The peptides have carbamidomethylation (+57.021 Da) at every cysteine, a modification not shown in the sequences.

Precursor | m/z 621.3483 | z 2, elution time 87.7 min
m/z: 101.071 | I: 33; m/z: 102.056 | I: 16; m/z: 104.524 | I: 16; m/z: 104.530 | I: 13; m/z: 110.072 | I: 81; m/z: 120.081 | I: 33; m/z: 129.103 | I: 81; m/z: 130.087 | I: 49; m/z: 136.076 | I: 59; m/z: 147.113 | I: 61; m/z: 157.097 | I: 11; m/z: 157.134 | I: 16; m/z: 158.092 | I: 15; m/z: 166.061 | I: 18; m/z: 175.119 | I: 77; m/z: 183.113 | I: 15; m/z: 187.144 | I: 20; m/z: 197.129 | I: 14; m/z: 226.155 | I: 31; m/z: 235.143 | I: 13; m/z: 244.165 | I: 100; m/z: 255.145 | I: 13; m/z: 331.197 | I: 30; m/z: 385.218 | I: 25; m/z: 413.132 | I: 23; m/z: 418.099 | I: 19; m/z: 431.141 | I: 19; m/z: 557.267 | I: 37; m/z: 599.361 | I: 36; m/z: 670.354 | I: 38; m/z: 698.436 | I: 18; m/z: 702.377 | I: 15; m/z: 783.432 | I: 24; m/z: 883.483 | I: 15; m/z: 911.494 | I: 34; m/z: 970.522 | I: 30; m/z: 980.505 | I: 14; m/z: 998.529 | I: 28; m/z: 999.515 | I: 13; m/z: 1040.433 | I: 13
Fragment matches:
mz,ion
147.113,y1 +K
244.165,y2 +P
331.197,y3 +S
385.218,b3 +RID
557.267,b5 +GD
670.354,b6 +I
783.432,b7 +L
911.494,b8 +Q
998.529,b9 +S
129.103,y1-18
130.087,y1-17
226.155,y2-18
980.505,b9-18
101.071,imm. Q
First choice: RIDGDILQSPK (prob. 0.99)
PTMs: none | Monoisotopic mass: 1240.6776 Da | Mass error: +3.6 ppm | Intensity explained: 48% | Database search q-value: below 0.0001 | Taxon: Bordetella bronchiseptica | Stretches of unproven order: R1-D3, G4-D5

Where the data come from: The origin of the sample is Bordetella bronchiseptica. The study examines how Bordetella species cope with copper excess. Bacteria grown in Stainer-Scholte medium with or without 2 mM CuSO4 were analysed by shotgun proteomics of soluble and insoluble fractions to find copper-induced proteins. The sample: material: cells; medium: Stainer-Scholte medium. Enzyme: trypsin. Source instrument: Q Exactive.